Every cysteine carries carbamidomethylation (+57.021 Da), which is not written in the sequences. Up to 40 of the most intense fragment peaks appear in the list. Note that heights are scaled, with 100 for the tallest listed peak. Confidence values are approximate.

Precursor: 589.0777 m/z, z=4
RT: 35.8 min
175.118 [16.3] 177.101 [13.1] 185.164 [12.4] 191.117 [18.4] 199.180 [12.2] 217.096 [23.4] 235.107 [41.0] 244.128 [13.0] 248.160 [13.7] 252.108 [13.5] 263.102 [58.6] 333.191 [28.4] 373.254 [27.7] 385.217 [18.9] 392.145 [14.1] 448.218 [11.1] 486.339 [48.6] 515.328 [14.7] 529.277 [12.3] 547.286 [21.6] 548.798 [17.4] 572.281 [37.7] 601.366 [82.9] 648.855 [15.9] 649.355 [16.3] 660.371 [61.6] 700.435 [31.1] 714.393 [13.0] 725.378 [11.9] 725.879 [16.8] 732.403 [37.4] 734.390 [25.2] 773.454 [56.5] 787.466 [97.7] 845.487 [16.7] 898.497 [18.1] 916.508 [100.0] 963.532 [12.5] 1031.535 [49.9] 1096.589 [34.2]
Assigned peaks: 248.160 y2; 385.217 y3; 732.403 y6; 845.487 y7; 1096.589 y10; 548.798 y10(2+); 648.855 y12(2+); 734.390 y14(2+); 448.218 b4; 547.286 b5; 660.371 b6; 773.454 b7; 714.393 y6-H2O; 725.378 y14-H2O(2+); 725.879 y14-NH3(2+); 529.277 b5-H2O; 649.355 b13-NH3(2+); 177.101 a2; 252.108 int. GGH
Likeliest peptide: GFDKVILLGNSLGGHIALYHTK
Confidence: high
Theoretical neutral mass: 2352.2954 Da
Precursor mass error: -5.8 ppm
Protein: Peptidase family S33 (Fjoh_1801, A5FIZ2)
Observed mass: 2352.282 Da

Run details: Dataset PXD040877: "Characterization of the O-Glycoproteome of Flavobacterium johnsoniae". This sample is of Flavobacterium johnsoniae UW101 origin. Sample details: strain: UW101; material: soluble fraction; extract: SDS-PAGE gel bands, trypsin digest. The digesting enzyme was trypsin. The data come from Orbitrap Fusion Lumos.